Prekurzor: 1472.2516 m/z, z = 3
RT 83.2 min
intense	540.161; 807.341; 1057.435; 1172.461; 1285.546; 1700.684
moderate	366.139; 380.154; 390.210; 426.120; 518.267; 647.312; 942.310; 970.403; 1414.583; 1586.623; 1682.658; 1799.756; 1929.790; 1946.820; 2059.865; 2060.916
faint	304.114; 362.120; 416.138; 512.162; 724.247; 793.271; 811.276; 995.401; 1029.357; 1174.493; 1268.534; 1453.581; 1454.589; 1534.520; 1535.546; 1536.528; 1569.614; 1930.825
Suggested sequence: M(ox)M(ox)MNPSSMSDNFESGTSDTSWLFVNDGELDSYC(cam)EQNTR
Reliability: low
Also possible: M(ox)MM(ox)NPSSMSDNFESGTSDTSWLFVNDGELDSYC(cam)EQNTR [very low]; MM(ox)M(ox)NPSSMSDNFESGTSDTSWLFVNDGELDSYC(cam)EQNTR [very low]
Same sequence; the site is what is uncertain.
Protein match: Reelin (DPMN_131701, A0A9D4FR46)
Position in protein: 751-788
Protein's organism: Dreissena polymorpha
Assignments for the first candidate: y3 = 390.210 | y4 = 518.267 | y5 = 647.312 | y6 = 807.341 | y7 = 970.403 | y8 = 1057.435 | y9 = 1172.461 | y10 = 1285.546 | y11 = 1414.583 | y13 = 1586.623 | y14 = 1700.684 | y15 = 1799.756 | y16 = 1946.820 | y17 = 2059.865 | b3 = 426.120 | b4 = 540.161 | b6 = 724.247 | b7 = 811.276 | b8 = 942.310 | b9 = 1029.357 | b13 = 1534.520 | y10-NH3 = 1268.534 | y12-H2O = 1453.581 | y12-NH3 = 1454.589 | y13-NH3 = 1569.614 | y14-H2O = 1682.658 | y16-NH3 = 1929.790 | b3-CH4SO = 362.120 | b7-H2O = 793.271 | a4 = 512.162 | int TSD = 304.114 | int NDGE = 416.138

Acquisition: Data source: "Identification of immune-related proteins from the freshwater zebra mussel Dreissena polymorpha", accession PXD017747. organism=Dreissena polymorpha. The digesting enzyme was trypsin. The experiment used Q Exactive HF as its mass spectrometer.